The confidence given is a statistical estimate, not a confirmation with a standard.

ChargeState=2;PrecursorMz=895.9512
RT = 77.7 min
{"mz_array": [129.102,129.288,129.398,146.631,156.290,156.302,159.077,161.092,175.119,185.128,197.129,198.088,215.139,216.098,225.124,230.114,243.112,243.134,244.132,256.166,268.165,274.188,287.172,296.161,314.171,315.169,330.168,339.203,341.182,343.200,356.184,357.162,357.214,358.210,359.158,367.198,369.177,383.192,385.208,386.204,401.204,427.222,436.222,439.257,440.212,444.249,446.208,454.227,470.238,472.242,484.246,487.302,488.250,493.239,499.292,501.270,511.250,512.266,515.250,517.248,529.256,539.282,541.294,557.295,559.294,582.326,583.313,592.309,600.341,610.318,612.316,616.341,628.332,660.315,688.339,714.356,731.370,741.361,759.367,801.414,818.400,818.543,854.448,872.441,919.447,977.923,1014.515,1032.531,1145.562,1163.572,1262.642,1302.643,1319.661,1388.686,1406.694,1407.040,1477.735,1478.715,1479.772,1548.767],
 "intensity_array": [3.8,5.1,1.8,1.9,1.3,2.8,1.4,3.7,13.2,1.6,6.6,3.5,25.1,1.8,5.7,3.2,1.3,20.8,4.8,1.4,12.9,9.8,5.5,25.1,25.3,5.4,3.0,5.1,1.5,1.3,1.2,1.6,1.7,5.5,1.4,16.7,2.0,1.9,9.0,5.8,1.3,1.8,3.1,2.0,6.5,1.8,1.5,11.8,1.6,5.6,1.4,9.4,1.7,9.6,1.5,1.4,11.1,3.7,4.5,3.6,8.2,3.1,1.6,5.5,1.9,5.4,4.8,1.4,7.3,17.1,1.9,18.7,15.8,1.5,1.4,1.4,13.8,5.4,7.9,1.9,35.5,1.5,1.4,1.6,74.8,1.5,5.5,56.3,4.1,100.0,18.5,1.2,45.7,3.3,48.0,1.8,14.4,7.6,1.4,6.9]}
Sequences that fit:
1) ELAASGVMLTSDENVVR: 99%
Formula: C74H127N21O28S; Theoretical neutral mass: 1789.8880 Da; Error: -0.1 ppm; Backbone bonds with an ion: 14 of 16; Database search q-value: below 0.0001; Source protein: Protein HflK (hflK, P0ABC8); Protein positions: 142-158; Species: Escherichia coli; Order not shown by the fragments: E1-L2, N14-V15
Annotation: 175.12: y(1), 274.19: y(2), 487.30: y(4), 616.34: y(5), 731.37: y(6), 818.40: y(7), 919.45: y(8), 1032.53: y(9), 1163.57: y(10), 1262.64: y(11), 1319.66: y(12), 1406.69: y(13), 1477.74: y(14), 1548.77: y(15), 243.13: b(2), 314.17: b(3), 385.21: b(4), 472.24: b(5), 529.26: b(6), 628.33: b(7), 759.37: b(8), 1014.52: y(9)-H2O, 1145.56: y(10)-H2O, 1302.64: y(12)-NH3, 1388.69: y(13)-H2O, 225.12: b(2)-H2O, 296.16: b(3)-H2O, 367.20: b(4)-H2O, 454.23: b(5)-H2O, 511.25: b(6)-H2O, 610.32: b(7)-H2O, 741.36: b(8)-H2O, 854.45: b(9)-H2O, 215.14: a(2), 357.21: a(4), 501.27: a(6), 159.08: int AS, 185.13: int LA, 198.09: int ASG-H2O, 216.10: int ASG, 230.11: int AAS, 256.17: int LAA, 315.17: int ASGV, 343.20: int LAAS

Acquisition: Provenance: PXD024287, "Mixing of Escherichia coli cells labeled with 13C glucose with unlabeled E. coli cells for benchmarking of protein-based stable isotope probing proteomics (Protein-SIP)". Derived from Escherichia coli. Conditions of this sample: strain: K-12; material: cell pellet; medium: M9 minimal medium with glucose. Protein digestion was performed with trypsin. The fragmentation method was HCD, and the measurements were made on Q Exactive Plus.